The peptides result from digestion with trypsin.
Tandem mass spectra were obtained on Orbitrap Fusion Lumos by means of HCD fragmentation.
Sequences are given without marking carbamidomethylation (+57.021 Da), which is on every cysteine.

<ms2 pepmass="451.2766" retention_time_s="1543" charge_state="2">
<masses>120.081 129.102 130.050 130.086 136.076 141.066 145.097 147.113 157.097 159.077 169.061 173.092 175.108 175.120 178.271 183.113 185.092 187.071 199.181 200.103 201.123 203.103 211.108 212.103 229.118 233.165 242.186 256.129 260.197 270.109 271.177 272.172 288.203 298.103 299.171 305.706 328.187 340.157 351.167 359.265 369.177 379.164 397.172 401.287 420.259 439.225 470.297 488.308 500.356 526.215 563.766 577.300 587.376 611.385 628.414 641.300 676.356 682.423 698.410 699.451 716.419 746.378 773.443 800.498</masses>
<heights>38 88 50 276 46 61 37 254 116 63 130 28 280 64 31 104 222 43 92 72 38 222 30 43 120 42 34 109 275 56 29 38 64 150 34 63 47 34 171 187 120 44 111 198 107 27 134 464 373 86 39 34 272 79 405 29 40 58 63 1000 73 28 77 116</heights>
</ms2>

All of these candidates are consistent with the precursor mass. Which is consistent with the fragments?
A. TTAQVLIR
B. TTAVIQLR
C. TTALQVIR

A: TTAQVLIR. Totals of matched b and y ions: 8 for A, 6 for B and 6 for C.

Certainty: high, 99%
Ion assignments:
175.120	y(1) +R
288.203	y(2) +I
401.287	y(3) +L
500.356	y(4) +V
628.414	y(5) +Q
699.451	y(6) +A
800.498	y(7) +T
203.103	b(2) +TT
271.177	y(2)-NH3
611.385	y(5)-NH3
682.423	y(6)-NH3
185.092	b(2)-H2O
256.129	b(3)-H2O
175.108	a(2)
145.097	int TA-CO
173.092	int TA
200.103	int AQ
299.171	int AQV
Looks chimeric with: EGEVEVLK (2+, m/z 451.74): y(1) 147.113, b(2) 187.071, y(2) 260.197, y(3) 359.265, y(4) 488.308, y(5) 587.376, y(6) 716.419, y(7) 773.443